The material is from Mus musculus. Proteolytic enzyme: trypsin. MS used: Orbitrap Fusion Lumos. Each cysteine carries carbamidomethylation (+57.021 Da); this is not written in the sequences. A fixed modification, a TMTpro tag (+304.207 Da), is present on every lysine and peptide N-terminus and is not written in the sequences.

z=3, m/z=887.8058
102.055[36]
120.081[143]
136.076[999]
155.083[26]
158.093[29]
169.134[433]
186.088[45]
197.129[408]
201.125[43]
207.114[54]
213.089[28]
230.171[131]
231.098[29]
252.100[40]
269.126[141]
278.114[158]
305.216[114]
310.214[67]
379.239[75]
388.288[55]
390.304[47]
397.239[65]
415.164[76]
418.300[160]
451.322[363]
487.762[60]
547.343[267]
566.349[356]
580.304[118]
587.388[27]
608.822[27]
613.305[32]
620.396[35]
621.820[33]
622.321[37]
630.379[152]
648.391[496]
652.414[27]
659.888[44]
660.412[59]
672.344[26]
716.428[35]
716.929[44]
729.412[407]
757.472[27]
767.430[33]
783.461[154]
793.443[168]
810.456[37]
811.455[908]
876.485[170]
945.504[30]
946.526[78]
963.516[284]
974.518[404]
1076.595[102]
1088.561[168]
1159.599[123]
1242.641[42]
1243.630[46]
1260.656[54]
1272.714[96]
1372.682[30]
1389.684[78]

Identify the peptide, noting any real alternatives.
LETYYNATEPVISFYDK
Match probability: 0.99

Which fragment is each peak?
- imm. E, 102.055
- imm. F, 120.081
- imm. Y, 136.076
- internal-NA-CO, 158.093
- internal-PV-CO, 169.134
- internal-NA, 186.088
- internal-PV, 197.129
- internal-IS, 201.125
- internal-ET-H2O, 213.089
- internal-ET, 231.098
- internal-YN, 278.114
- cleaved tag, 305.216
- internal-PVI, 310.214
- a1, 390.304
- b1, 418.300
- y1, 451.322
- b2, 547.343
- y2, 566.349
- a3, 620.396
- b3-H2O, 630.379
- b3, 648.391
- y3, 729.412
- a4, 783.461
- b4-H2O, 793.443
- b4, 811.455
- y4, 876.485
- y5-H2O, 945.504
- a5, 946.526
- y5, 963.516
- b5, 974.518
- y6, 1076.595
- b6, 1088.561
- b7, 1159.599
- b8-H2O, 1242.641
- b8-NH3, 1243.630
- b8, 1260.656
- y8, 1272.714
- b9, 1389.684

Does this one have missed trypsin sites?
No missed cleavages.